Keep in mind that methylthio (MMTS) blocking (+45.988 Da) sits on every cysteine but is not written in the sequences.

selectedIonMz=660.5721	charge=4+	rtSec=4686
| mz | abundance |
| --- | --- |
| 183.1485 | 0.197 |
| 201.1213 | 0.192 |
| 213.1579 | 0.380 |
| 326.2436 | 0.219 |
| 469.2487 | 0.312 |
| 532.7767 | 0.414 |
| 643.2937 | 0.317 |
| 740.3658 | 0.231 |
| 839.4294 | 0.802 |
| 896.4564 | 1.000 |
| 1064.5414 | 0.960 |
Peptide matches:
1) NAPLDSKDENFASVSPAGPSSVHNAK 60%
Measured neutral mass: 2638.259 Da
Assignments:
469.2487  y4
839.4294  y8
896.4564  y9
1064.5414  y11
532.7767  y11^2
201.1213  y2-17
643.2937  b12-17^2

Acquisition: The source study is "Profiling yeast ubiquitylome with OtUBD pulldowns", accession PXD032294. The sample comes from Saccharomyces cerevisiae. Sample conditions: material: whole cell lysate, affinity pulldown eluate; medium: YPD; time: mid-exponential phase. Digestion: trypsin. MS used: Q Exactive.